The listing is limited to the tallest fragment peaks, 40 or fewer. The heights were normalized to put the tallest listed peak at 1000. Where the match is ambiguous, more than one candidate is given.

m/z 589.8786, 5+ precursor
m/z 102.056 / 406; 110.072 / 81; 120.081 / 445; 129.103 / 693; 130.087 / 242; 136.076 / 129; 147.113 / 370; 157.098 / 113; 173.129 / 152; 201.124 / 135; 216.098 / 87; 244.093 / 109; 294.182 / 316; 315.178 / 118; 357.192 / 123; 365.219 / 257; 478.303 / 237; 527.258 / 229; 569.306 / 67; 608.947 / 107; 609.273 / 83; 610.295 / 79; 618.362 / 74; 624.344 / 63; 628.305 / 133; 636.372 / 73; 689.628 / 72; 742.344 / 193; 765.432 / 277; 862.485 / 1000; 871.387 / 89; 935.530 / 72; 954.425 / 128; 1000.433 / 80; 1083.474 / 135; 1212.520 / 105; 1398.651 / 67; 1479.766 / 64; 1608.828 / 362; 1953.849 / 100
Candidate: no confident match
Precursor neutral mass: 2944.357 Da

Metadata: Sampled organism(s): Bacillus subtilis subsp. subtilis str. 168. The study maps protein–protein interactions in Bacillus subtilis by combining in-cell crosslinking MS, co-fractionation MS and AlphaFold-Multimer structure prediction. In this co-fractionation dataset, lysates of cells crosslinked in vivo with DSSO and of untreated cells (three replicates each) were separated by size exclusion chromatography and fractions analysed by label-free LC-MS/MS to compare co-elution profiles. The sample: strain: 168. For digestion, trypsin was used. Acquisition was done on Q Exactive.